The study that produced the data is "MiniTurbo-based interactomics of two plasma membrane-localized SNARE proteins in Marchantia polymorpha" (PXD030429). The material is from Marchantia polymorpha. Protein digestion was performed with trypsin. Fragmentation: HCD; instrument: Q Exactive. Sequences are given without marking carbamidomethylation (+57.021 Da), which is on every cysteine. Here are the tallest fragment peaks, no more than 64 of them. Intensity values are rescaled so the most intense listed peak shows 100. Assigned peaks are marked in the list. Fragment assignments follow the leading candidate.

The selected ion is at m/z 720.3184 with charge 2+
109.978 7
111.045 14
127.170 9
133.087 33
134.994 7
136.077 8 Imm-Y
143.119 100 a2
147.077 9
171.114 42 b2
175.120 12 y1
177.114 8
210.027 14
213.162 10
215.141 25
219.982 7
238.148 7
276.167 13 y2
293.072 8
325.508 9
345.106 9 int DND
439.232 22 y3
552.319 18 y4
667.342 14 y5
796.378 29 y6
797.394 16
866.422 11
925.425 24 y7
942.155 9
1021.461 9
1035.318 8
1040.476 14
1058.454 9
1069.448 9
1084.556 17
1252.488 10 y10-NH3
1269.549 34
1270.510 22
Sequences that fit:
  AVDNDEEDLYTR: 99%
PTMs: none | Calculated mass: 1438.6212 Da | Mass error: +0.7 ppm | Bond coverage: 8 of 11 | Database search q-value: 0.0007 | Precursor neutral mass: 1438.622 Da | Peptide ends: one end was not made by the enzyme